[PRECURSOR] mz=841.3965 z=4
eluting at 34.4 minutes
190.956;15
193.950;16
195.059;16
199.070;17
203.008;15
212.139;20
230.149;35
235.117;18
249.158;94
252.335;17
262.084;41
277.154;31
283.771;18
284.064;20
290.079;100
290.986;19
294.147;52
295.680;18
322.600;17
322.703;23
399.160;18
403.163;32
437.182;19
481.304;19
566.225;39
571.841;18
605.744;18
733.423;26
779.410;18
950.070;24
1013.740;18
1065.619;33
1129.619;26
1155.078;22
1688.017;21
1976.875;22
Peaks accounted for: 294.147 (y2 +M(ox)K), 733.423 (y7), 1129.619 (y11), 1155.078 (y22^2+), 277.154 (b2 +IY), 437.182 (b3 +C(cam)), 566.225 (b4 +E), 230.149 (y2-64), 1065.619 (y11-64), 249.158 (a2), 262.084 (internal GGM(ox)), 403.163 (internal C(cam)EI)
Sequences that fit:
#1 IYC(cam)EIGGGGM(ox)SSDAYHLTAPHPEGIGVIAVM(ox)K (low, 60%)

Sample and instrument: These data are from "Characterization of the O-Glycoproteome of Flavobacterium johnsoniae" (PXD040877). This sample is of Flavobacterium johnsoniae UW101 origin. The protein sample was treated with trypsin for digestion. Instrument: Orbitrap Fusion Lumos.